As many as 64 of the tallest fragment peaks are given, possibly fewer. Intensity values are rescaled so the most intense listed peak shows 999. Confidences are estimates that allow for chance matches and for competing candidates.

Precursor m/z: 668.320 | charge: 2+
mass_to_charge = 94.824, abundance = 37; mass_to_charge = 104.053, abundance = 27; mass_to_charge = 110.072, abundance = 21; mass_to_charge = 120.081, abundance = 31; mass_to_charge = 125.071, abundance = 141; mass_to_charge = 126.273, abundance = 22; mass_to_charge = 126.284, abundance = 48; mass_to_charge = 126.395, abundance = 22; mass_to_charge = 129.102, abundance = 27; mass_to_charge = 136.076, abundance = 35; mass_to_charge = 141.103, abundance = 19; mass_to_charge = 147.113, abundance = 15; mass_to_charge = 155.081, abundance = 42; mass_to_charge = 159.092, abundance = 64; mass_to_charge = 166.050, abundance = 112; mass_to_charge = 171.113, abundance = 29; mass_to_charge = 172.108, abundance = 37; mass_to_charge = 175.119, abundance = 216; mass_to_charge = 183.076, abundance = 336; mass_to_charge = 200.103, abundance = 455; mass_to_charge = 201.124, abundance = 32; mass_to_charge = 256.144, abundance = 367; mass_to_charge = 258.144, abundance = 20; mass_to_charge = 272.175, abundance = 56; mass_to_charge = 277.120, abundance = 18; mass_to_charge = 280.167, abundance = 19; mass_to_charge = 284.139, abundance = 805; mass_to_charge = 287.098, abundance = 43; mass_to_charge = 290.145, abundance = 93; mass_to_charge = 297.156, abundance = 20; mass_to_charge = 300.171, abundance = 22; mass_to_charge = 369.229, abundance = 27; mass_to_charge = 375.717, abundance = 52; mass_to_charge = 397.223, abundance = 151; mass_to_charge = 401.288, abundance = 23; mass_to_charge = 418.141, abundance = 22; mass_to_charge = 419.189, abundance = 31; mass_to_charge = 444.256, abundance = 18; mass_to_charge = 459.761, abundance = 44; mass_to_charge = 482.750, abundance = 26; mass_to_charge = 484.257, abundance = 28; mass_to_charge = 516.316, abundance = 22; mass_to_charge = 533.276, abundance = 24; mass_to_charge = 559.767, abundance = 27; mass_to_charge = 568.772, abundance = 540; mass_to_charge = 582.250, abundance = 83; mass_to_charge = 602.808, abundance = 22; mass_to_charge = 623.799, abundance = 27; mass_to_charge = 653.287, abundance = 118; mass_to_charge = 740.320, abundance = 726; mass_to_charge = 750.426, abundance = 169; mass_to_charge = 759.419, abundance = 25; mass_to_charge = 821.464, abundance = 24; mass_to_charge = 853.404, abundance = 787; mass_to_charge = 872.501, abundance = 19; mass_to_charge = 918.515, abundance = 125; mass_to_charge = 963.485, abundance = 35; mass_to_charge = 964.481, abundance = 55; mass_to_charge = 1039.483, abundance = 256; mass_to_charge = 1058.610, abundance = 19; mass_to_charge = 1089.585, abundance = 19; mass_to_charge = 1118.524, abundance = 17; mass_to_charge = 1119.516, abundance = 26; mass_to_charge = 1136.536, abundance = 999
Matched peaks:
175.12  y1
290.15  y2
419.19  y3
582.25  y4
653.29  y5
740.32  y6
853.40  y7
1039.48  y8
1136.54  y9
568.77  y9^2
200.10  b2
297.16  b3
1118.52  y9-H2O
1119.52  y9-NH3
559.77  y9-H2O^2
623.80  y10-H2O^2
183.08  b2-NH3
172.11  a2
201.12  internal-IS
256.14  internal-PW-CO
272.18  internal-WI-CO
284.14  internal-PW
300.17  internal-WI
397.22  internal-PWI
484.26  internal-PWIS
136.08  immonium Y
159.09  immonium W
Suggested sequence: AQPWISAYEDR
Certainty: 99%
Modifications: none
Bond coverage: 9 of 10
Source protein: Malate synthase G (glcB, A1B9C3)
Taxon: Paracoccus denitrificans
Neutral mass: 1334.625 Da
Order not shown by the fragments: A1-Q2

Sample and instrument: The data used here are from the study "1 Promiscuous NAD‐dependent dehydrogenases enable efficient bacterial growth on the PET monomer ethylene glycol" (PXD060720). Organism: Paracoccus denitrificans SD1. Sample conditions: material: cells. Cleavage enzyme: trypsin. Run on Orbitrap Exploris 480, fragmented with HCD.